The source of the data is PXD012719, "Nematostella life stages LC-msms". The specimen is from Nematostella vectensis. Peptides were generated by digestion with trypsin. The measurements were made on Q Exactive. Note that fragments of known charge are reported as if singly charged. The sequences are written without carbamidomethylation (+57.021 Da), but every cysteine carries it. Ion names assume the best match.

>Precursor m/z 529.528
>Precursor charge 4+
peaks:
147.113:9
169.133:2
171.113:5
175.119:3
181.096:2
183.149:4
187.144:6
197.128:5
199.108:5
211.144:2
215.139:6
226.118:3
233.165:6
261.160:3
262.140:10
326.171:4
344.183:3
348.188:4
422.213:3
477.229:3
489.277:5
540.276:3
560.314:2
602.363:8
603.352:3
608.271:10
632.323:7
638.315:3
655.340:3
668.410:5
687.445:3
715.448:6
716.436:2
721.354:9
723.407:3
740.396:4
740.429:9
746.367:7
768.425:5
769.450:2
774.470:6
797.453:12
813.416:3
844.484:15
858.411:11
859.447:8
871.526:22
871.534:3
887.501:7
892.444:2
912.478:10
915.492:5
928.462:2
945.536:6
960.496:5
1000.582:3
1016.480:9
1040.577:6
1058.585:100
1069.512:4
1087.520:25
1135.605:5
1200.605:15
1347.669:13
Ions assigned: 147.11 -> y1 +K, 348.19 -> y4 +GSG, 477.23 -> y5 +E, 608.27 -> y6 +M, 721.35 -> y7 +I, 858.41 -> y8 +H, 1016.48 -> y10 +GT, 1087.52 -> y11 +A, 1200.61 -> y12 +L, 1347.67 -> y13 +F, 655.34 -> b6, 768.43 -> b7 +L, 915.49 -> b8 +F, 1069.51 -> y11-H2O, 540.28 -> b5-H2O, 638.32 -> b6-NH3, 740.43 -> a7, 887.50 -> a8, 326.17 -> int. DPL
Possible identities:
1) KGEKDPLFLAGTHIMEGSGK, 99%
Mods: none
Elemental formula: C93H151N25O29S
Calculated mass: 2114.0830 Da
Explained intensity: 31%
Cleavages seen: 11 of 19
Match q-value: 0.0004
Protein: Cation-transporting P-type ATPase N-terminal domain-containing protein (NEMVEDRAFT_v1g166011, A7S3I0)
Location: 240-259
Organism: Nematostella vectensis
Order not fixed by the main ion series: K1-P6, G11-T12, G17-G19